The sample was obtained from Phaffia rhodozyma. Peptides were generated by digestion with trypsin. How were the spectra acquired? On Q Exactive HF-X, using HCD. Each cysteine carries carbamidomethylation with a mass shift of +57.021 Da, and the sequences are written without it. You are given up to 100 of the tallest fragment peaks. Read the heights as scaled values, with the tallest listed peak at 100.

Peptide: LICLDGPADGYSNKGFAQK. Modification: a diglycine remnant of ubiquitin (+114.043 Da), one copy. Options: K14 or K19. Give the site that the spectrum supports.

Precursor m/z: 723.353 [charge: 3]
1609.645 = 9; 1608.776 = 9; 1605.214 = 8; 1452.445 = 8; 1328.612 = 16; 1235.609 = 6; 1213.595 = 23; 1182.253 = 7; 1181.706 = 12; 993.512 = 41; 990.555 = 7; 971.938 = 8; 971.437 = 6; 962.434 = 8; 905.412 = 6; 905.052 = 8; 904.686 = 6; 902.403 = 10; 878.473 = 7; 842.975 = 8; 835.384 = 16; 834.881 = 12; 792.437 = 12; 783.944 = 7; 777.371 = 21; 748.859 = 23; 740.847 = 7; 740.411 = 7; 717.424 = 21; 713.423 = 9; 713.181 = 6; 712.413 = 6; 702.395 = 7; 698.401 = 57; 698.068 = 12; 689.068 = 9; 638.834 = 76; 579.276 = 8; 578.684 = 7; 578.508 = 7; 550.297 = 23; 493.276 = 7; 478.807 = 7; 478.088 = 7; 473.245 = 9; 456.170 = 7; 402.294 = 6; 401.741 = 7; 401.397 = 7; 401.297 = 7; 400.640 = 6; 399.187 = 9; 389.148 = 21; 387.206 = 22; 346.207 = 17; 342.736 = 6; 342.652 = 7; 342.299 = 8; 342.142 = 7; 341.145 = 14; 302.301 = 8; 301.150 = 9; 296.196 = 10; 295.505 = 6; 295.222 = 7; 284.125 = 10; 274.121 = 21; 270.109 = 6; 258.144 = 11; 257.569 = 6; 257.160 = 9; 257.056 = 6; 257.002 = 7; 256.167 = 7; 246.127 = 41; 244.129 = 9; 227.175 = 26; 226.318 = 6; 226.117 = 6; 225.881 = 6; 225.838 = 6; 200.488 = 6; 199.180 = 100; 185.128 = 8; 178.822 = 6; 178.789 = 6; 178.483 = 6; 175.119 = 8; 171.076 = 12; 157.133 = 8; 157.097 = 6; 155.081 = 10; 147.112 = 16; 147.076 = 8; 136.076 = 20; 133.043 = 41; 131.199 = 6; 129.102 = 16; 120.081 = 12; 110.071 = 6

y1 at 147.112, y3 at 346.207 and y5 at 550.297: consistent with K14, not with K19. Result: site K14, LICLDGPADGYSNK[+114.0429]GFAQK.

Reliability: 99%
Fragment matches: {"F immonium": 120.081, "y1-H2O": 129.102, "C(cam) immonium": 133.043, "Y immonium": 136.076, "y1": 147.112, "a2": 199.180, "internal-GPA": 226.117, "b2": 227.175, "y2-H2O": 257.160, "y2-NH3": 258.144, "internal-DGP": 270.109, "internal-PAD": 284.125, "internal-DGPA": 341.145, "y3": 346.207, "b3": 387.206, "internal-CLD": 389.148, "y4": 493.276, "y5": 550.297, "y13^2+": 748.859, "y14^2+": 777.371, "y6": 792.437, "y15^2+": 834.881, "y15^2+ 13C": 835.384, "y17-H2O^2+": 962.434, "y17^2+": 971.437, "y17^2+ 13C": 971.938, "y8": 993.512, "y10": 1213.595, "y11": 1328.612}